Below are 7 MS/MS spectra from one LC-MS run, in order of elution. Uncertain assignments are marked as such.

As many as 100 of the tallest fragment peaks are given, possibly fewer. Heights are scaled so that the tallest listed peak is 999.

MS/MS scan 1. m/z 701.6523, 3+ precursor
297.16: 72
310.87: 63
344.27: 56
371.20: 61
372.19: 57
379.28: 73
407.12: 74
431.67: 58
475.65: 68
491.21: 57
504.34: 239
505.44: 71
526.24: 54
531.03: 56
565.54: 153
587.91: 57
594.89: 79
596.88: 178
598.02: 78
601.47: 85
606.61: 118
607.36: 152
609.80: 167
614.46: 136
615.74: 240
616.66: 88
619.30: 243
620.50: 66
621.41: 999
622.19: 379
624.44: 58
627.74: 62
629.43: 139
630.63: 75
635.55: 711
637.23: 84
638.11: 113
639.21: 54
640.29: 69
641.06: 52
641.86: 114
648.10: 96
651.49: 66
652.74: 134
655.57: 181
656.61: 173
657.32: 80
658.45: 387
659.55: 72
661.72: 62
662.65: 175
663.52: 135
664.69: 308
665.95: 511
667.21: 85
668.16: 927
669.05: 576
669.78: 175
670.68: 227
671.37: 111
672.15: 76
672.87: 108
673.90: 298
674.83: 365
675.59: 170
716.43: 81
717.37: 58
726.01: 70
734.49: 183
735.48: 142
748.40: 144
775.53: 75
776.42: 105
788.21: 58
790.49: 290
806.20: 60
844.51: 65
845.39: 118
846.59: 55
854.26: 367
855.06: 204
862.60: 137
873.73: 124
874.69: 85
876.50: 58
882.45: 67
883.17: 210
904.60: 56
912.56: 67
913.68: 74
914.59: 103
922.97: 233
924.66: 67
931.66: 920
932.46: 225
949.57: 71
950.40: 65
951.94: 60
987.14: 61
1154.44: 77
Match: LQHQQLYY[Phospho]SQDDSNRK (prob. 0.65) or LQHQQLY[Phospho]YSQDDSNRK (prob. 0.30)
The site of the modification is ambiguous.
Protein's organism: Homo sapiens
Ions assigned for the first candidate:
  621.41 b(9)++
  931.66 y(14)++
  635.55 b(5)
  619.30 y(5)
  504.34 y(4)
  734.49 y(6)
  596.88 y(9)++
  748.40 b(6)
  862.60 y(7)
  845.39 y(7)-NH3
  601.47 y(5)-H2O
  716.43 y(6)-H2O
  1154.44 b(8)
  379.28 b(3)
  505.44 y(4) M+1
  949.57 y(8)

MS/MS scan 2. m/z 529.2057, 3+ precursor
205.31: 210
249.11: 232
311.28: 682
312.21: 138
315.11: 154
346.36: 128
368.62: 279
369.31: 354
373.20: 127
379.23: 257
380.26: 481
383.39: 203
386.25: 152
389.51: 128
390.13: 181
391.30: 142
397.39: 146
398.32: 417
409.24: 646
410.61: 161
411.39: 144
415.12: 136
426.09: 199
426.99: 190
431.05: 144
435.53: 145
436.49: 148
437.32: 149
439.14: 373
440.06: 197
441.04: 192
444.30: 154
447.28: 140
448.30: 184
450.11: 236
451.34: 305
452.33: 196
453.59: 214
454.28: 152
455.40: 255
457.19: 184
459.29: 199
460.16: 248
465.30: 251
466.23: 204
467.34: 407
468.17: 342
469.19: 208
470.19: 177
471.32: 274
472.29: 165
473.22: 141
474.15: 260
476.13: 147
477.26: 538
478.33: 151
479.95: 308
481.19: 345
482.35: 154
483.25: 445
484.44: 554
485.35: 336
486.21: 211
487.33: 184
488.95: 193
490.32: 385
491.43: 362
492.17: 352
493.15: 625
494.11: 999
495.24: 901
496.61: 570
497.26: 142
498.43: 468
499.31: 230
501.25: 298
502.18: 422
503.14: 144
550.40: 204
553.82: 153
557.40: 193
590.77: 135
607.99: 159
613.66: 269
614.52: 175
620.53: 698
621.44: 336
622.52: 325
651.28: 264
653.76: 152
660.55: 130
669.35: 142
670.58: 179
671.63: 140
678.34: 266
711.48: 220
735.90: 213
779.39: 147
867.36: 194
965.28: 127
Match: FTGS[Phospho]FDDDPDPHR (prob. 0.85) or FT[Phospho]GSFDDDPDPHR (prob. 0.10)
The site of the modification is ambiguous.
PTMs: phosphorylation on S4
Theoretical neutral mass: 1584.5882 Da
Mass error: +4.4 ppm
Bond coverage: 4 of 12
Protein's organism: Homo sapiens
Ions assigned for the first candidate:
  620.53 y(11)-H3PO4++ or b(5)
  409.24 y(3)
  496.61 precursor-H3PO4+++
  483.25 b(8)++
  249.11 b(2)
  557.40 y(9)++
  669.35 y(11)++
  965.28 b(8)

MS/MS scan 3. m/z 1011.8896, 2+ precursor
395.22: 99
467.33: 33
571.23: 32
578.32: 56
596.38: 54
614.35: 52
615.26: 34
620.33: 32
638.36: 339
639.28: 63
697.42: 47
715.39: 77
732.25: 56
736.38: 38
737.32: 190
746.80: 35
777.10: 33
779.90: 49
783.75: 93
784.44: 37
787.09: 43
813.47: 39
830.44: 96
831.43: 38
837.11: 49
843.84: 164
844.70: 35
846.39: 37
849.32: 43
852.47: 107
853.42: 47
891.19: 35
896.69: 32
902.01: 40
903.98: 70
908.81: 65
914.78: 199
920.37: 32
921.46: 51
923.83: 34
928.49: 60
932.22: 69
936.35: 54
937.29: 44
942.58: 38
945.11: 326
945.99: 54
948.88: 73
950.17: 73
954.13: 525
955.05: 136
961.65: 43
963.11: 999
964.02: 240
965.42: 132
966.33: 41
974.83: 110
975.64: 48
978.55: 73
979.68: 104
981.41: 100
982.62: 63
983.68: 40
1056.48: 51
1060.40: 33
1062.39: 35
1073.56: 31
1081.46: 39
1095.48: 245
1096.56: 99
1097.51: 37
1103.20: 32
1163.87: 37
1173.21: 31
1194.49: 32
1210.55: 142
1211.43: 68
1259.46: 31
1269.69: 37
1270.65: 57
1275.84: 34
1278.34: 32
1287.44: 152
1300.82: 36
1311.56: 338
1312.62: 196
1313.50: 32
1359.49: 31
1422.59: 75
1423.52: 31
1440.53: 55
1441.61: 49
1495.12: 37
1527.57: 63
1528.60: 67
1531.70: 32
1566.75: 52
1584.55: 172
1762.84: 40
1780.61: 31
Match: GS[Phospho]LTGSETDNEDVY[Phospho]TFK (prob. 0.85) or GSLT[Phospho]GSETDNEDVY[Phospho]TFK (prob. 0.10)
The site of the modification is ambiguous.
PTMs: phosphorylation on S2 and phosphorylation on Y14
Theoretical neutral mass: 2021.7544 Da
Mass error: +5.0 ppm
Bond coverage: 11 of 16
Protein's organism: Homo sapiens
Ions assigned for the first candidate:
  963.11 precursor-H3PO4++
  638.36 y(4)
  1311.56 y(10)
  1095.48 y(8)
  1312.62 y(10) M+1
  737.32 y(5)
  1584.55 y(13)
  1287.44 b(13)-H3PO4
  1210.55 y(9)
  852.47 y(6)
  981.41 y(7)
  1096.56 y(8) M+1
  395.22 y(3)
  830.44 b(9)-H3PO4
  783.75 y(13)-H2O++
  715.39 b(8)-H3PO4
  1422.59 y(11)-H2O
  1211.43 y(9) M+1
  1528.60 y(12) M+1
  639.28 y(4) M+1
  1527.57 y(12)
  928.49 b(9)
  1440.53 y(11)
  614.35 b(7)-H3PO4
  1441.61 y(11) M+1
  853.42 y(6) M+1
  813.47 b(8)
  831.43 b(9)-H3PO4 M+1
  620.33 y(4)-H2O
  1073.56 b(11)-H3PO4

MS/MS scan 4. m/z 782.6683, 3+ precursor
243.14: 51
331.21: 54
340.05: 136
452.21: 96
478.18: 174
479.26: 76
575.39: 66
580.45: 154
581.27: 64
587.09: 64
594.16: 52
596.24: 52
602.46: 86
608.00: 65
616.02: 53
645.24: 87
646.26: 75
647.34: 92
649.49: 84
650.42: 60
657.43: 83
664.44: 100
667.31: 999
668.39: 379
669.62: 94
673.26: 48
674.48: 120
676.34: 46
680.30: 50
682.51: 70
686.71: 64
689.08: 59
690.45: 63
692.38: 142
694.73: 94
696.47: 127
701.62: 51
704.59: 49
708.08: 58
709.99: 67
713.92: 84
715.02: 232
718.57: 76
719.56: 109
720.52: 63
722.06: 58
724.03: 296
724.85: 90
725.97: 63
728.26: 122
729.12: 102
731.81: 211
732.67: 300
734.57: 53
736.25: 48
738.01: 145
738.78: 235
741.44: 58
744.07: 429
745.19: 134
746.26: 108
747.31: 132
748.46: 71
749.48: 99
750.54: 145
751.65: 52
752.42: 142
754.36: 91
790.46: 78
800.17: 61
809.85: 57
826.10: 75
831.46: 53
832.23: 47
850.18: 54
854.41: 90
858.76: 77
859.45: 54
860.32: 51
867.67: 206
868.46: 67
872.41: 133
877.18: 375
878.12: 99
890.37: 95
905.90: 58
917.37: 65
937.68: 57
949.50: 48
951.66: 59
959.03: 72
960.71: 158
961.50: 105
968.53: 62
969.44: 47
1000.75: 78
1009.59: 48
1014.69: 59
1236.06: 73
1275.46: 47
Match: [Gln->pyro-Glu]-QIDSS[Phospho]PVGGETDETTVSQNYR (prob. 0.65) or [Gln->pyro-Glu]-QIDS[Phospho]SPVGGETDETTVSQNYR (prob. 0.30)
The site of the modification is ambiguous.
Protein's organism: Homo sapiens
Ions assigned for the first candidate:
  667.31 y(5)
  668.39 y(5) M+1
  877.18 y(16)++
  867.67 y(7)
  960.71 y(17)++
  580.45 y(4)
  750.54 y(13)++
  692.38 b(7)-H3PO4
  340.05 b(3)
  749.48 b(8)-H3PO4 or y(6)-NH3
  452.21 y(3)
  657.43 y(11)++
  790.46 b(7)
  581.27 y(4) M+1
  968.53 y(8)
  722.06 y(12)++
  594.16 b(5)
  673.26 b(6)-H2O
  969.44 y(8) M+1

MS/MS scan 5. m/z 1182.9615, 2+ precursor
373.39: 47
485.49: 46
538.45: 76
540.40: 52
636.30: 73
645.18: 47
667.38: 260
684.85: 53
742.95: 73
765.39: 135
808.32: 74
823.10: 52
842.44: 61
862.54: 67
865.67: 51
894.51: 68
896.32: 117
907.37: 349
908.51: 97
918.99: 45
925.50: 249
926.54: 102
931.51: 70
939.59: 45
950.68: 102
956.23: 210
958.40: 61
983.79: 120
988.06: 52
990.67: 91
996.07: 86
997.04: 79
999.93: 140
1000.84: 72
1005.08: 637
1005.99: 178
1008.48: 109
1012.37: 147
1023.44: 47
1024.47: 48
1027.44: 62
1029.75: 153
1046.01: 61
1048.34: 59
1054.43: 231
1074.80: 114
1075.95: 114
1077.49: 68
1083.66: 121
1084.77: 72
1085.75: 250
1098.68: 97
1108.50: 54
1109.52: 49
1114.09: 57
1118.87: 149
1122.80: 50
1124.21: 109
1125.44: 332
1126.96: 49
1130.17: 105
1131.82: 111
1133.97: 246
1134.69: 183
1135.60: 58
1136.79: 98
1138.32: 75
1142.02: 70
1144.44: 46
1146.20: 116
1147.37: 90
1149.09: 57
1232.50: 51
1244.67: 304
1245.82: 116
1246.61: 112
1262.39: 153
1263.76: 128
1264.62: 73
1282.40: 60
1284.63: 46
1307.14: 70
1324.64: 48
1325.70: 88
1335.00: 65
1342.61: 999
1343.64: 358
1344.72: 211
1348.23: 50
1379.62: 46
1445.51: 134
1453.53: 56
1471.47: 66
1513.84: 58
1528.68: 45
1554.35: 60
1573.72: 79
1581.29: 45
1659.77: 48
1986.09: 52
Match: EEPLS[+79.9663]EEEPC[+58.0055]TSTAIAS[+79.9663]PEK (prob. 0.85) or none of these (prob. 0.15)
Protein's organism: Homo sapiens
Ions assigned:
  1342.61 y(12)
  1005.08 y(18)-H3PO4++
  1343.64 y(12) M+1
  1244.67 y(12)-H3PO4
  667.38 b(6)-H3PO4
  925.50 b(8)-H3PO4
  1133.97 precursor-H3PO4++
  1118.87 y(19)++
  765.39 b(6)
  983.79 y(9)
  896.32 y(8)
  1245.82 y(12)-H3PO4 M+1
  926.54 b(8)-H3PO4 M+1
  1325.70 y(12)-NH3
  538.45 b(5)-H3PO4
  636.30 b(5)
  894.51 b(7)
  540.40 y(4)
  865.67 y(15)++
  1324.64 y(12)-H2O
  373.39 y(3)
  1023.44 b(8)
  1284.63 b(11)-H3PO4

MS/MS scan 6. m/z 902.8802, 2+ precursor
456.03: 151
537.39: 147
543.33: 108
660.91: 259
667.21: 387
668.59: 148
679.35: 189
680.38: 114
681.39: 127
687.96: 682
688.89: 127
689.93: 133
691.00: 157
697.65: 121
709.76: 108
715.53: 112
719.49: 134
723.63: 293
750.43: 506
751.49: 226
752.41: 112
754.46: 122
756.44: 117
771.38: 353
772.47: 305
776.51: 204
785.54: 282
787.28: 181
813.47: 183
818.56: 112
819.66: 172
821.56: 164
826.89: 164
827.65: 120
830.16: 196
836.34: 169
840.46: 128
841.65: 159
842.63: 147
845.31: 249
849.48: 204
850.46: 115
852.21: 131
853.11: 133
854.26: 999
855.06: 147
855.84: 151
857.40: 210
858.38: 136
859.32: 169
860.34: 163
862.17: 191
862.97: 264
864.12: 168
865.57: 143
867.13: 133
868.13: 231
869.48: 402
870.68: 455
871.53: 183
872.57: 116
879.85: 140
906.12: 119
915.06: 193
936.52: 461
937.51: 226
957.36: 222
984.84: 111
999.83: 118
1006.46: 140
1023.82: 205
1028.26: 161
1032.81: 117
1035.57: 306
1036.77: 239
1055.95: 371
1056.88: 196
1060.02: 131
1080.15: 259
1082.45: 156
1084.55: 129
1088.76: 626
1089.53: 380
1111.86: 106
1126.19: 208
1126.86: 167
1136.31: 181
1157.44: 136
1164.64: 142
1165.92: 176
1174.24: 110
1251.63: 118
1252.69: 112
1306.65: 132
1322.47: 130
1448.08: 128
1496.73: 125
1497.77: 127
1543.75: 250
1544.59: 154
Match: GS[+79.9663]SGNASEVSVAC[+58.0055]LTER (prob. 0.40) or GSS[+79.9663]GNASEVSVAC[+58.0055]LTER (prob. 0.35) or GSSGNAS[+79.9663]EVSVAC[+58.0055]LTER (prob. 0.15)
The site of the modification is ambiguous.
Protein's organism: Homo sapiens
Ions assigned for the first candidate:
  854.26 precursor-H3PO4++
  750.43 y(6)
  936.52 y(8)
  869.48 b(9)
  771.38 b(9)-H3PO4
  1035.57 y(9)
  751.49 y(6) M+1
  937.51 y(8) M+1
  957.36 b(11)-H3PO4
  849.48 y(7)
  679.35 y(5)
  1164.64 y(10)
  1251.63 y(11)
  850.46 y(7) M+1
  1252.69 y(11) M+1
  543.33 b(7)-H3PO4

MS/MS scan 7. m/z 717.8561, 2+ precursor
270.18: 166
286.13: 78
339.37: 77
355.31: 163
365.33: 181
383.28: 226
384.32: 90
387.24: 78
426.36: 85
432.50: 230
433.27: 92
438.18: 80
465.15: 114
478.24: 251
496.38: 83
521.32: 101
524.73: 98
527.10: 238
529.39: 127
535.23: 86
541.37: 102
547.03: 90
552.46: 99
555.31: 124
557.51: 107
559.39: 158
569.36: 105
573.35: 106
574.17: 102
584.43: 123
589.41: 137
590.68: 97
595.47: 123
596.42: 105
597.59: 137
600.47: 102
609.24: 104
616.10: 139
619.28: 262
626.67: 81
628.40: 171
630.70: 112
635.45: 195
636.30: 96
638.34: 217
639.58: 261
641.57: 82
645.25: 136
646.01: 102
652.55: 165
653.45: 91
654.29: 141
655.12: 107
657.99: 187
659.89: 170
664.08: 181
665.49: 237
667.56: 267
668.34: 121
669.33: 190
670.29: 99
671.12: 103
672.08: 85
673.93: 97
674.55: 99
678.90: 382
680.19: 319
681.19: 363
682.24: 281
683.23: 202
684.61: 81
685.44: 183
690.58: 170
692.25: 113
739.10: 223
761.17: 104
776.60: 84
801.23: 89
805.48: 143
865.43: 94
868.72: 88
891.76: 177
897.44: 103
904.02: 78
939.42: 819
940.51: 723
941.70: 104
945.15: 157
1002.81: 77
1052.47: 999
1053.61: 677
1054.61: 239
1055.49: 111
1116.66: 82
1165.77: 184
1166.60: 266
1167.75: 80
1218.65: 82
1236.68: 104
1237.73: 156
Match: TPAILY[Phospho]TYSGLR (prob. 0.90) or TPAILYTY[Phospho]SGLR (prob. 0.05)
The site of the modification is ambiguous.
PTMs: phosphorylation on Y6
Theoretical neutral mass: 1433.6956 Da
Mass error: +1.4 ppm
Bond coverage: 6 of 11
Protein's organism: Homo sapiens
Ions assigned for the first candidate:
  1052.47 y(8)
  939.42 y(7)
  1053.61 y(8) M+1
  667.56 y(11)++
  478.24 b(5)-H2O
  383.28 b(4)
  1165.77 y(9)
  365.33 b(4)-H2O
  270.18 b(3)
  355.31 a(4)
  595.47 y(5)
  1236.68 y(10)
  496.38 b(5)

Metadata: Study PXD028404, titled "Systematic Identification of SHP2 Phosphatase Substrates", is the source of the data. Source organism: Homo sapiens. Sample details: strain: HEK293 SHP2 knockout; material: cells; genotype: SHP2 C459S/D425A substrate-trapping mutant; treatment: EGF; extract: SHP2 substrate-trap immunoprecipitation, PolyMAC phosphopeptide enrichment. The sample was digested using trypsin. Which instrument and fragmentation? LTQ Orbitrap Velos and CID. Expect fragment mass errors of up to 0.5 m/z.